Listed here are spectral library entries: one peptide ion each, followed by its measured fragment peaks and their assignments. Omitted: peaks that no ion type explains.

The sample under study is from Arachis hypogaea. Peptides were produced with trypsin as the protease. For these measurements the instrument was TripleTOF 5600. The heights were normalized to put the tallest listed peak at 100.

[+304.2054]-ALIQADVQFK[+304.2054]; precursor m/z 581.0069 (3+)
348.251|6 (a1);
376.245|89 (b1);
451.314|55 (y1);
461.333|13 (a2);
489.328|100 (b2);
574.426|4 (a3);
598.377|26 (y2);
602.404|32 (b3);
709.416|14 (y3-NH3);
726.457|5 (y3);
730.476|12 (b4);
801.500|5 (b5);
916.538|21 (b6);
1143.676|3 (b8)
Est. probability: 99%

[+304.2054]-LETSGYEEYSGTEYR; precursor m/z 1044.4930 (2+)
175.118|28 (y1);
305.211|23 (intact tag);
338.182|85 (y2);
390.298|23 (a1);
418.291|100 (b1);
437.166|7 (int. SGYE);
519.339|11 (a2);
547.345|27 (b2);
625.297|16 (y5);
630.383|7 (b3-H2O);
648.375|18 (b3);
712.337|15 (y6);
735.419|12 (b4);
792.452|21 (b5);
857.372|7 (y7-H2O);
875.381|32 (y7);
955.510|19 (b6);
1004.429|23 (y8);
1035.500|22 (prec-H2O²⁺);
1084.532|17 (b7);
1133.477|23 (y9);
1213.584|25 (b8);
1353.552|10 (y11);
1376.659|21 (b9);
1440.589|12 (y12)
Est. probability: 99%